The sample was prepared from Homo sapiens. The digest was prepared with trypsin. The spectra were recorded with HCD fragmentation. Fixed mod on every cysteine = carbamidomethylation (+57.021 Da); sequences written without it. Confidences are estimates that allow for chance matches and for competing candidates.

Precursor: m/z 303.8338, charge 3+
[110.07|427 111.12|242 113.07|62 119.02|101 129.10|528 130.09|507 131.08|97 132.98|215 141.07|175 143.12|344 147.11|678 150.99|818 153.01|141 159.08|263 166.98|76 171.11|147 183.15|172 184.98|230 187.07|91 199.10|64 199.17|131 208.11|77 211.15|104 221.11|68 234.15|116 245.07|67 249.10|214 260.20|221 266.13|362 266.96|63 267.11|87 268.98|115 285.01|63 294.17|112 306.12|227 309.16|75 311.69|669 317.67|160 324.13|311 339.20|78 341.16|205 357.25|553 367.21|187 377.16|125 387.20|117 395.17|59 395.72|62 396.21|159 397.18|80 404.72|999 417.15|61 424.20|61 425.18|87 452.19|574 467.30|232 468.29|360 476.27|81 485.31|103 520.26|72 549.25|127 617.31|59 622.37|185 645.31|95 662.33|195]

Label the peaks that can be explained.
110.07 is immonium H | 129.10 is y1-H2O | 130.09 is y1-NH3 | 131.08 is a2 | 141.07 is b2-H2O | 147.11 is y1 | 159.08 is b2 | 183.15 is internal PL-CO | 187.07 is internal GE | 211.15 is internal PL | 260.20 is y2 | 266.13 is internal HQ | 306.12 is internal GEH-H2O | 311.69 is y5 2+ | 324.13 is internal GEH | 339.20 is internal QPL | 357.25 is y3 | 367.21 is y6-H2O 2+ | 377.16 is internal EHQ-H2O | 395.17 is internal EHQ | 395.72 is y7-H2O 2+ | 396.21 is y7-NH3 2+ | 404.72 is y7 2+ | 425.18 is b4 | 452.19 is internal GEHQ | 467.30 is y4-H2O | 468.29 is y4-NH3 | 476.27 is internal HQPL | 485.31 is y4 | 622.37 is y5

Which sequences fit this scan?
  TGEHQPLK (99%)

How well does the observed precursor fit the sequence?
That is an error of +8.8 ppm, since the calculated m/z is 303.8311.

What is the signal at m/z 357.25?
The peak at m/z 357.25 is y3: the last 3 residues (PLK), charge 1+.